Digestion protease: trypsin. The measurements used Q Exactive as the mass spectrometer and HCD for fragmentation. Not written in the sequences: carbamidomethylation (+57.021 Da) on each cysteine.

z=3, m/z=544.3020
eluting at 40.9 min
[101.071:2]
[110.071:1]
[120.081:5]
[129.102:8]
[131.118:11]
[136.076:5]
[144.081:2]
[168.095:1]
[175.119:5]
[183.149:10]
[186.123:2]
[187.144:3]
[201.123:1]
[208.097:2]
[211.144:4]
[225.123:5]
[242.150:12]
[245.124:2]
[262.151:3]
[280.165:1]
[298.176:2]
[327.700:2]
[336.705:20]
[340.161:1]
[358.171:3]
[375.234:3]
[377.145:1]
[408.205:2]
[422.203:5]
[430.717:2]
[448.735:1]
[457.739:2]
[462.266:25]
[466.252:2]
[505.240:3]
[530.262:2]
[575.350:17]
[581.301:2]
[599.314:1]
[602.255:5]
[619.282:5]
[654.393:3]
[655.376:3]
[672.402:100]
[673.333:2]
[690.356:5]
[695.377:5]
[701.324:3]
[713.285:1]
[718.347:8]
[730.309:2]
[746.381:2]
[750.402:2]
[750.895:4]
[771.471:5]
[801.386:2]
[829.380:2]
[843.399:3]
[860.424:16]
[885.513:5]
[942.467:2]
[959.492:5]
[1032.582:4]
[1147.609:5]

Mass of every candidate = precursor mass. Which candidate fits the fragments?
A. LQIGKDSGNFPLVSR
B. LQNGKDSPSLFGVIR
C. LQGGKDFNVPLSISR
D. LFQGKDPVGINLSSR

Answer: C

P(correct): 99%
Ion assignments: 672.402 y6, 462.266 y4, 336.705 y6++, 575.350 y5, 860.424 b8, 242.150 b2, 183.149 PL-CO internal, 695.377 y13++, 120.081 imm F, 225.123 b2-NH3, 175.119 y1, 771.471 y7, 422.203 b8-NH3++, 885.513 y8, 959.492 b9, 1147.609 y10, 211.144 PL internal, 1032.582 y9, 750.895 y14-NH3++, 655.376 y6-NH3, 358.171 GGKD internal, 654.393 y6-H2O, 262.151 y2, 505.240 KDFN internal, 375.234 y3, 843.399 b8-NH3, 245.124 y2-NH3, 746.381 b7, 298.176 PLS internal, 327.700 y6-H2O++, 101.071 imm Q, 186.123 GK internal, 750.402 y14-H2O++, 430.717 b8++, 942.467 b9-NH3, 581.301 b6-H2O, 280.165 PLS-H2O internal, 599.314 b6, 377.145 DFN internal, 201.123 LS internal